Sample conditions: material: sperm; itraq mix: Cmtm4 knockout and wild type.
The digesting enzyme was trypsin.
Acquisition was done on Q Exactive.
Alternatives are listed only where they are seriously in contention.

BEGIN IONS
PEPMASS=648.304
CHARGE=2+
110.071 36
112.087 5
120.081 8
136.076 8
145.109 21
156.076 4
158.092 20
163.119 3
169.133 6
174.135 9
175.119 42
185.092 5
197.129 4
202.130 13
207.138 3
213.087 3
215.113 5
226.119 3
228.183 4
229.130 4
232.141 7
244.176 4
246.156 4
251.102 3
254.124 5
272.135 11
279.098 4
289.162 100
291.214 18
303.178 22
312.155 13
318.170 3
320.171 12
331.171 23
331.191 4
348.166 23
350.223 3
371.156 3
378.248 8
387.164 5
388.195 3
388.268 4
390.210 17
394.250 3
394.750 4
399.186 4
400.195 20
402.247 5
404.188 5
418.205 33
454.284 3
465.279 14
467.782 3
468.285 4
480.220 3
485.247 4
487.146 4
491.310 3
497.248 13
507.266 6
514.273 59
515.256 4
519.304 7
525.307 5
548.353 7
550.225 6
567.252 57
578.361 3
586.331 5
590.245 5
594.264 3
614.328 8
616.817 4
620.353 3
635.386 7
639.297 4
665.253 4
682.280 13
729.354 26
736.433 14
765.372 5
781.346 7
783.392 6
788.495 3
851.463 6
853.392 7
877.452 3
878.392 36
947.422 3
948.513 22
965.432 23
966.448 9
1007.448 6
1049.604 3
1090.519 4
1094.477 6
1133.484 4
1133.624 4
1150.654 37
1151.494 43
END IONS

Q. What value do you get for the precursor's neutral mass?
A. Subtract 1.00728 from the m/z and multiply the result by 2: 1294.593 Da.

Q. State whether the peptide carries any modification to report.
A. Yes. The peptide carries the following: an iTRAQ 4-plex tag on the N-terminus.

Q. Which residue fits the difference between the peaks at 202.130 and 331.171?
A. The step is 129.041; glutamate (E) has residue mass 129.043 and matches it.

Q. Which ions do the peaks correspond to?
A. y1 +R at 175.119 | y2 +G at 232.141 | y3 +G at 289.162 | y4 +D at 404.188 | y5 +Y at 567.252 | y6 +D at 682.280 | y7 +V at 781.346 | y8 +P at 878.392 | y9 +S at 965.432 | y10 +E at 1094.477 | b1 +[iTRAQ4plex]-G at 202.130 | b2 +E at 331.171 | b3 +S at 418.205 | b4 +P at 515.256 | b5 +V at 614.328 | b6 +D at 729.354 | b8 +YD at 1007.448 | y1-NH3 at 158.092 | y2-NH3 at 215.113 | y3-NH3 at 272.135 | y4-NH3 at 387.164 | y5-NH3 at 550.225 | y6-NH3 at 665.253 | y9-H2O at 947.422 | b3-H2O at 400.195 | b4-H2O at 497.248 | a1 at 174.135 | a2 at 303.178 | a3 at 390.210 | a5 at 586.331 | parent-H2O++ at 639.297 | internal PV-CO at 169.133 | internal SP at 185.092 | internal PV at 197.129 | internal DY-CO at 251.102 | internal DY at 279.098 | internal PVD at 312.155 | internal SPVD at 399.186 | internal PVDYD at 590.245 | imm. R-NH3 at 112.087 | imm. Y at 136.076 | cleaved tag at 145.109

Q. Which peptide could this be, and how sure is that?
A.
#1 [iTRAQ4plex]-GESPVDYDGGR, 0.99

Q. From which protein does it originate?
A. Protein disulfide-isomerase A6 (Pdia6, Q922R8), residues 246 to 256.

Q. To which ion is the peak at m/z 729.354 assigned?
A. The peak at m/z 729.354 comes from b6, that is, the first 6 residues (GESPVD), charge 1+.

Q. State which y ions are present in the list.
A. y1, y2, y3, y4, y5, y6, y7, y8, y9 and y10.